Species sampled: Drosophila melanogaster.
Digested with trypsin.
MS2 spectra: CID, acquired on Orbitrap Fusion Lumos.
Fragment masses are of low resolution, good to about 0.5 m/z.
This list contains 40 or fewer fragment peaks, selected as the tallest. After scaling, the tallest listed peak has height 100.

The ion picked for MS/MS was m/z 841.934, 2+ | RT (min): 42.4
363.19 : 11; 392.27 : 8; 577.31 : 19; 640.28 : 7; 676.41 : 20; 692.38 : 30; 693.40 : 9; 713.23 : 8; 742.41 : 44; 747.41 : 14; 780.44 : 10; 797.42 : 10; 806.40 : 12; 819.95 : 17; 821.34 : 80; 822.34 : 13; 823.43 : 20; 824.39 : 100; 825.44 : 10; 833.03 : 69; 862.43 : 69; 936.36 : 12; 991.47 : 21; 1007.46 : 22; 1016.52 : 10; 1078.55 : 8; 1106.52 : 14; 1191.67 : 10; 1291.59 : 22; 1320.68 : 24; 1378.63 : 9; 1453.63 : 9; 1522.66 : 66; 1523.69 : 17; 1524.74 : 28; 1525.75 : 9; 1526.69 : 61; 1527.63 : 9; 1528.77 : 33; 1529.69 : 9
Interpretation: [TMTpro]-SGQVADESLESTR
Confidence: 99%
Also possible: -
Formula: C62[13C]7H116N18[15N]2O28
Explained intensity: 49%
Backbone bonds with an ion: 9 of 12
Protein: Synaptosomal-associated protein (Snap24, Q9VH76)
Residues: 20-32
Taxon: Drosophila melanogaster
Residues whose order the peaks leave open: G2-Q3, S11-R13
Ion assignments: 821.34 y7; 862.43 b6; 833.03 parent-18^2; 692.38 y6; 1320.68 b10; 1007.46 y9; 1291.59 y12; 991.47 b7; 676.41 b4; 577.31 b3; 1106.52 y10; 747.41 b5; 822.34 y7 iso1; 936.36 y8; 363.19 y3; 1191.67 b9; 693.40 y6 iso1; 1078.55 b8; 392.27 b1